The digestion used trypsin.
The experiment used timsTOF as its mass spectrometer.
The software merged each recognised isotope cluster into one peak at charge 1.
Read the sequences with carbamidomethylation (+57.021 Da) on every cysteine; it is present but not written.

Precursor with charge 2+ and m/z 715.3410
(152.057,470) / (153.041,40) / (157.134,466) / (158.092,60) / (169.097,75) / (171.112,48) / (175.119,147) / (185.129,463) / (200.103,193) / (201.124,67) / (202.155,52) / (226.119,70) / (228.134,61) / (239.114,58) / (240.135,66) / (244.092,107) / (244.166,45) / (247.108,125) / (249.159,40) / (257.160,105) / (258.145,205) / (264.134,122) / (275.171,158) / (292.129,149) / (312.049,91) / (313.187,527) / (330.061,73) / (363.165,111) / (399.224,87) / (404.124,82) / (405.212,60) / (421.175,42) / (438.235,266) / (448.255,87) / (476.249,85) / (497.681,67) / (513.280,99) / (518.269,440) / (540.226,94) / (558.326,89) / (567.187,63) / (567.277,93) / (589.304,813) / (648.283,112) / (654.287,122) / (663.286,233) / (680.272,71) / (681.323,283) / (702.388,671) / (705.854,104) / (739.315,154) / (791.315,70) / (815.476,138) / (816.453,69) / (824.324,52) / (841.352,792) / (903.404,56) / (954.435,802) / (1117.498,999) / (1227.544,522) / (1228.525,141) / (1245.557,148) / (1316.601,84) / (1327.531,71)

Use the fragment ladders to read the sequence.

With m/z 715.3410 and charge 2+, the precursor has a neutral mass of 1428.667 Da.

y ions read from the C-terminal end; the starting point is water plus a proton (19.018):
y2 275.171: +256.153 = maybe K + Q; order not shown
y3 438.235: +163.064 = Y
y4 567.277: +129.042 = E
y5 681.323: +114.046 = N
y6 841.352: +160.029 = C(+57.02)
y7 954.435: +113.083 = L/I
y8 1117.498: +163.063 = Y
y9 1245.557: +128.059 = Q
y10 1316.601: +71.044 = A
Whole peptide (MH+) minus the last y ion: 113.07 = L/I

b series, read from the N-terminus, beginning at a proton (1.007):
b2 185.129: +184.122 = maybe A + L/I; order not shown
b3 313.187: +128.058 = Q
b4 476.249: +163.062 = Y

Combined: LAQYLCNEY<gap 256.153>. These steps give only the mass of each gap. I and L are not distinguished.

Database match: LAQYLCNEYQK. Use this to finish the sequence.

The gap of 256.153 is QK, calculated 256.154.
The peptide's calculated mass is 1428.671 Da.

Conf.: 0.99
Fragment ions:
y2	275.171
y3	438.235
y4	567.277
y5	681.323
y6	841.352
y6²⁺	421.175
y7	954.435
y8	1117.498
y9	1245.557
y10	1316.601
b2	185.129
b3	313.187
b4	476.249
y2-H2O	257.160
y2-NH3	258.145
y6-NH3	824.324
y9-H2O	1227.544
y9-NH3	1228.525
a2	157.134
a4	448.255
int. AQ	200.103
int. NE	244.092
int. QY-CO	264.134
int. QY	292.129
int. AQY	363.165
int. CNE	404.124
int. QYL	405.212
int. CNEY	567.187